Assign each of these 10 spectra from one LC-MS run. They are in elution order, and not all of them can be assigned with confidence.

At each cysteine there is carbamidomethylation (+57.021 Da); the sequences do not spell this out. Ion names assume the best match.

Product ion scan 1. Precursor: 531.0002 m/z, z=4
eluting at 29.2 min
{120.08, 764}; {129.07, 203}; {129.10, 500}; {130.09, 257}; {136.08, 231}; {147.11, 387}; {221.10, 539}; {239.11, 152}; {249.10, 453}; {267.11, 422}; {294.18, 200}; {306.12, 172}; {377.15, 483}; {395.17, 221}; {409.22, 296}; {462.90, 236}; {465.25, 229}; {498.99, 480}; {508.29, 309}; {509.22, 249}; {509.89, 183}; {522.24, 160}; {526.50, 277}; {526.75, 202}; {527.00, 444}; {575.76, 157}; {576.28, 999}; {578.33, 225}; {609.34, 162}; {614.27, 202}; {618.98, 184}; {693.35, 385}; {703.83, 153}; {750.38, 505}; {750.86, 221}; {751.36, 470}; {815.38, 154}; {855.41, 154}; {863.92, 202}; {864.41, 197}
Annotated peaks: 147.11 = y1 +K; 294.18 = y2 +F; 465.25 = y4 +GN; 578.33 = y5 +L; 693.35 = y6 +D; 750.38 = y7 +G; 750.86 = y13(2+); 815.38 = y14(2+) +E; 863.92 = y15(2+) +P; 576.28 = y15(3+); 267.11 = b2 +EH; 395.17 = b4 +GA; 129.10 = y1-H2O; 130.09 = y1-NH3; 855.41 = y15-NH3(2+); 249.10 = b2-H2O; 306.12 = b3-H2O; 377.15 = b4-H2O; 239.11 = a2; 526.50 = precursor-H2O(4+); 526.75 = precursor-NH3(4+); 129.07 = int GA; 120.08 = immonium F; 527.00 = precursor-NH3(4+) isotope
Ranking:
- EHGAPEDENRHVGDLGNFK (confidence 99%)
Mods: none | Precursor mass error: +2.1 ppm | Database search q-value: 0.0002 | Protein match: Superoxide dismutase [Cu-Zn] (sodC, Q877B5) | Observed mass: 2119.972 Da

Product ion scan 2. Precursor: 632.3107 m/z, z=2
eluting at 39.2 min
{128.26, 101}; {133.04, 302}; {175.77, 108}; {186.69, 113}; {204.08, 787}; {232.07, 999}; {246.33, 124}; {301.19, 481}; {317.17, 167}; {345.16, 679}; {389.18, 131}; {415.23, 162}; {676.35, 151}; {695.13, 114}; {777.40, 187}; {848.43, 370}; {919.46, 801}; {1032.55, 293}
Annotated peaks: 301.19 = y3 +PGK; 415.23 = y4 +N; 676.35 = y6 +NF; 777.40 = y7 +T; 848.43 = y8 +A; 919.46 = y9 +A; 1032.55 = y10 +I; 232.07 = b2 +CA; 345.16 = b3 +I; 133.04 = a1; 204.08 = a2; 317.17 = a3
Ranking:
- CAIAATNFNPGK (confidence 99%)
Mods: only the fixed ones | Precursor mass error: -0.7 ppm | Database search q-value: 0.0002 | Protein match: Fucose-specific lectin (fleA, Q2UNX8) | Observed mass: 1262.607 Da

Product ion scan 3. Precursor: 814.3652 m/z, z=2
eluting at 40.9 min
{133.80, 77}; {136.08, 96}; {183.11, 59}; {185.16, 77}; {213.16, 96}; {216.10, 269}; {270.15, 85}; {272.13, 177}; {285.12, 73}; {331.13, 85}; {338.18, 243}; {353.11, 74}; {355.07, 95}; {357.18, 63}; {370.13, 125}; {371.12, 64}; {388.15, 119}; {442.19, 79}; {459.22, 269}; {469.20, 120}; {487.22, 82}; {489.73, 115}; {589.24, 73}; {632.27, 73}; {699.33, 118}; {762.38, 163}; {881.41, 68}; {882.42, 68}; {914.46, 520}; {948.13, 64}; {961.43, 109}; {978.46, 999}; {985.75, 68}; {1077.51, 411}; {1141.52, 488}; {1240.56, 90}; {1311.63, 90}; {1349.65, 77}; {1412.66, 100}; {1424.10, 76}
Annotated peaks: 881.41 = y7; 978.46 = y8 +P; 489.73 = y8(2+); 1141.52 = y9 +Y; 216.10 = b2 +SQ; 331.13 = b3 +D; 388.15 = b4 +G; 487.22 = b5 +V; 914.46 = y8-CH4SO; 961.43 = y8-NH3; 370.13 = b4-H2O; 371.12 = b4-NH3; 469.20 = b5-H2O; 632.27 = b6-H2O; 459.22 = a5; 272.13 = int DGV; 136.08 = immonium Y; 882.42 = y7 isotope
Ranking:
- SQDGVYPSLEEM(+15.99)TR (confidence 90%)
Mods: oxidation on M12 | Precursor mass error: -2.3 ppm | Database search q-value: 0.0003 | Protein match: Alkaline phosphatase (AO090120000280, Q2U6D9) | Observed mass: 1626.716 Da

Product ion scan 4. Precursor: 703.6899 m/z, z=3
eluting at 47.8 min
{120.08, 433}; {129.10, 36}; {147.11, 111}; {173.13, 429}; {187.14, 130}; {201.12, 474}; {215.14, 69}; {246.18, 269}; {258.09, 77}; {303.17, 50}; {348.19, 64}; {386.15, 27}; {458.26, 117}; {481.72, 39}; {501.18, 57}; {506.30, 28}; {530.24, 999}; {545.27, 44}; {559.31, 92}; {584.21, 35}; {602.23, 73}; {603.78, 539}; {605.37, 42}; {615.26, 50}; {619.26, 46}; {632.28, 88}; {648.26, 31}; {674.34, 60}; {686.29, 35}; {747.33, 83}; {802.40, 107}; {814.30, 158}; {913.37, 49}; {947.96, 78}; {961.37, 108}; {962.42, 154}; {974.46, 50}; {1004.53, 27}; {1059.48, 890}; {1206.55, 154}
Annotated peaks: 545.27 = y5; 747.33 = y7 +DS; 974.46 = y9 +NL; 947.96 = y18(2+); 215.14 = b2 +TI; 615.26 = y6-NH3; 1004.53 = b10-H2O; 559.31 = b11-H2O(2+); 187.14 = a2
Ranking:
- TIVLGAHQDSINLDSPSEGR (confidence 60%)
Observed mass: 2108.048 Da
Probable co-eluting peptide: SIFPCQDTPDVK (2+), giving 147.11 = y1; 201.12 = b2; 246.18 = y2; 348.19 = b3; 458.26 = y4; 674.34 = y6; 802.40 = y7; 962.42 = y8; 1059.48 = y9; 1206.55 = y10

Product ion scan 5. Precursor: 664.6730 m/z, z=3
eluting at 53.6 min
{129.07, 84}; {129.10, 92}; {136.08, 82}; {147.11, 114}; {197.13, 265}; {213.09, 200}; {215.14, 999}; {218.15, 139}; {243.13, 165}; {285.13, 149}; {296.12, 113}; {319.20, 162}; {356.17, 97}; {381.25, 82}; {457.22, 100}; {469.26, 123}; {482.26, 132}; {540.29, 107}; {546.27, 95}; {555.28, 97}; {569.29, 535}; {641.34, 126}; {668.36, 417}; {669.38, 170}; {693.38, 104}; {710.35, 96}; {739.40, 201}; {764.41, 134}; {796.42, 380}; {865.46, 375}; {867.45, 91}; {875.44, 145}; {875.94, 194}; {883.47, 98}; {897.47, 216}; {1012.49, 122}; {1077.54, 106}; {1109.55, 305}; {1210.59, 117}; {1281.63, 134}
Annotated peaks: 147.11 = y1 +K; 218.15 = y2 +A; 319.20 = y3 +T; 482.26 = y4 +Y; 569.29 = y5 +S; 668.36 = y6 +V; 739.40 = y7 +A; 796.42 = y8 +G; 897.47 = y9 +T; 1012.49 = y10 +D; 1109.55 = y11 +P; 555.28 = y11(2+); 1210.59 = y12 +T; 1281.63 = y13 +A; 875.44 = y17(2+); 243.13 = b2 +EI; 883.47 = b8; 129.10 = y1-H2O; 546.27 = y11-H2O(2+); 693.38 = b6-H2O; 764.41 = b7-H2O; 865.46 = b8-H2O; 1077.54 = b10-H2O; 215.14 = a2; 129.07 = int GA; 213.09 = int PD; 285.13 = int FH; 356.17 = int FHA; 457.22 = int FHAT; 469.26 = int AIFH; 136.08 = immonium Y; 875.94 = y17(2+) isotope
Ranking:
- EIAIFHATPDTGAVSYTAK (confidence 99%)
Mods: none | Precursor mass error: -1.4 ppm | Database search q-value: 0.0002 | Protein match: DNA, SC038 (AO090038000504, Q2U2C8) | Observed mass: 1990.997 Da

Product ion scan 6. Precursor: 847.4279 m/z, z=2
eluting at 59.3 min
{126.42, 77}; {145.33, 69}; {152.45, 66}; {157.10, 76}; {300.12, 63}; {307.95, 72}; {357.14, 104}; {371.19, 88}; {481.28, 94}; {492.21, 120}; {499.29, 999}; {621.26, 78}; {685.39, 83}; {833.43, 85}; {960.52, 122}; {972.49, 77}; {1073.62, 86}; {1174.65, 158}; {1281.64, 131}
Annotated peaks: 499.29 = y5; 685.39 = y7 +SV; 960.52 = y9 +QF; 1174.65 = y11 +TL; 300.12 = b3 +SPD; 357.14 = b4 +G; 621.26 = b6 +YT; 481.28 = y5-H2O; 157.10 = a2
Ranking:
- SPDGYTLQFSVPPGTK (confidence 90%)
Mods: none | Precursor mass error: +3.2 ppm | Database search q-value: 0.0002 | Protein match: DNA, SC009 (AO090009000471, Q2UU40) | Observed mass: 1692.841 Da

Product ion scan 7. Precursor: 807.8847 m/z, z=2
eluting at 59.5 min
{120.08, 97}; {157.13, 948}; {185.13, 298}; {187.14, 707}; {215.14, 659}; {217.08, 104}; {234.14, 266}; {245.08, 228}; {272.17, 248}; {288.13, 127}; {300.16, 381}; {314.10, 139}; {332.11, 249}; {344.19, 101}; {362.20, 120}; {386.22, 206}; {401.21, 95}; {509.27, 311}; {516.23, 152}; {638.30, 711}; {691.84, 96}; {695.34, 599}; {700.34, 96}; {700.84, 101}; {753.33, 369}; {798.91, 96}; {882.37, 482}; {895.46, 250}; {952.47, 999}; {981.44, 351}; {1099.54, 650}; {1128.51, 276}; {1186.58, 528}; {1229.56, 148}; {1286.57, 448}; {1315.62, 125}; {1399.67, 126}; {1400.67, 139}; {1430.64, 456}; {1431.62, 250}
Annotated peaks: 234.14 = y2 +SK; 362.20 = y3 +Q; 509.27 = y4 +F; 638.30 = y5 +E; 695.34 = y6 +G; 895.46 = y8 +SL; 952.47 = y9 +G; 1099.54 = y10 +F; 1186.58 = y11 +S; 1315.62 = y12 +E; 1430.64 = y13 +D; 185.13 = b2 +AI; 300.16 = b3 +D; 516.23 = b5 +ES; 344.19 = y3-H2O; 157.13 = a2; 217.08 = int ES; 245.08 = int DE; 314.10 = int DES-H2O; 332.11 = int DES; 120.08 = immonium F
Ranking:
- AIDESFGSLGEFQSK (confidence 99%)
Mods: none | Precursor mass error: -1.5 ppm | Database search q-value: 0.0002 | Protein match: Superoxide dismutase (AO090003001062, Q2UJV1) | Observed mass: 1613.755 Da

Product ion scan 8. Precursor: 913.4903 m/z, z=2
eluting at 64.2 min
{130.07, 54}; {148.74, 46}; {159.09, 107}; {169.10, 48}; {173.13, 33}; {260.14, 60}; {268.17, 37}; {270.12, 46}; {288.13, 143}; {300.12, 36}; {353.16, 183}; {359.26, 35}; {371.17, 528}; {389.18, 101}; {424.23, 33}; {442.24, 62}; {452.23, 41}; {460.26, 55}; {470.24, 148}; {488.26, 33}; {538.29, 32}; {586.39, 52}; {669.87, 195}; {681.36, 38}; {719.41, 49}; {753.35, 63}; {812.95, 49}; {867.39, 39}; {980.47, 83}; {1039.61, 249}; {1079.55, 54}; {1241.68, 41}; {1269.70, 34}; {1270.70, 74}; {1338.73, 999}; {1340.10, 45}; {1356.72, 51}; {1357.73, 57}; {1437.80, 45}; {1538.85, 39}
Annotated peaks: 359.26 = y3 +VLK; 586.39 = y5 +NI; 1039.61 = y9; 1241.68 = y11 +SD; 1338.73 = y12 +P; 669.87 = y12(2+); 1437.80 = y13 +V; 719.41 = y13(2+); 1538.85 = y14 +T; 288.13 = b2 +WT; 389.18 = b3 +T; 488.26 = b4 +V; 270.12 = b2-H2O; 371.17 = b3-H2O; 470.24 = b4-H2O; 260.14 = a2; 460.26 = a4; 300.12 = int PSD; 681.36 = int PEQVNI; 159.09 = immonium W
Ranking:
- WTTVPSDPEQVNIVLK (confidence 90%)
Mods: none | Precursor mass error: +2.1 ppm | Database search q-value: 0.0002 | Protein match: DNA, SC003 (AO090003000150, Q2UM41) | Observed mass: 1824.966 Da

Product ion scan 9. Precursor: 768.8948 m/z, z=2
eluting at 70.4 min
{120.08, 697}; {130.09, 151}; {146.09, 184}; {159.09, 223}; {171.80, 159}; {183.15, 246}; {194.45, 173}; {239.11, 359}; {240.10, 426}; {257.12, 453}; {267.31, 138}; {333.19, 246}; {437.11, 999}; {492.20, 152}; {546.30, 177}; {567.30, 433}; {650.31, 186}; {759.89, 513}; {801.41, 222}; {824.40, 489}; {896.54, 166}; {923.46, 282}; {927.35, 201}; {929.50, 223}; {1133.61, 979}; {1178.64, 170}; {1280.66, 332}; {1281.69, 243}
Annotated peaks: 333.19 = y2 +WK; 546.30 = y4 +NV; 824.40 = y6 +YD; 923.46 = y7 +V; 1133.61 = y9 +PL; 567.30 = y9(2+); 1280.66 = y10 +F; 257.12 = b2 +QQ; 130.09 = y1-NH3; 239.11 = b2-H2O; 240.10 = b2-NH3; 759.89 = precursor-H2O(2+); 120.08 = immonium F; 159.09 = immonium W
Ranking:
- QQFPLVYDNVWK (confidence 99%)
Mods: none | Precursor mass error: -1.4 ppm | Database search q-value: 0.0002 | Protein match: glucan endo-1,3-beta-D-glucosidase (AO090003000923, Q2UK76) | Observed mass: 1535.775 Da

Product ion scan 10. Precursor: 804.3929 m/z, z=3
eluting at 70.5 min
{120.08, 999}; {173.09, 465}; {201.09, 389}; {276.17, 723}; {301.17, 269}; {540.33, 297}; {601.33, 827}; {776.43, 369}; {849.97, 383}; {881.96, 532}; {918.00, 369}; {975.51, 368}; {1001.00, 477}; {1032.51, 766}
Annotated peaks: 276.17 = y2 +TR; 601.33 = y5 +PLD; 301.17 = y5(2+); 881.96 = y15(2+); 1032.51 = y18(2+) +DDA; 201.09 = b2 +EA; 849.97 = y15-CH4SO(2+); 173.09 = a2; 120.08 = immonium F
Ranking:
- EAFDDAFVM(+15.99)DRDVAVIPLDTR (confidence 90%)
Mods: oxidation on M9 | Precursor mass error: +3.9 ppm | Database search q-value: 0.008 | Protein match: DNA, SC020 (AO090020000042, Q2U576) | Observed mass: 2410.157 Da

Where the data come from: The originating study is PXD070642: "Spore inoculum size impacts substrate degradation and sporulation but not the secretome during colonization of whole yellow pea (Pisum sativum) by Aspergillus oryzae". The study covers Lathyrus oleraceus and Aspergillus oryzae RIB40. Aqueous extracts of colonized peas; SDC lysis, TCEP/CAA reduction-alkylation, Lys-C/trypsin digestion, C18 cleanup; nanoLC C18 85 min gradient, Orbitrap Exploris 480 DDA HCD, technical triplicates. The sample: material: aqueous extract of colonized pea; time: 7 days; medium: whole yellow pea (solid-state fermentation). Cleavage enzyme: trypsin. Spectra were acquired on Orbitrap Exploris 480.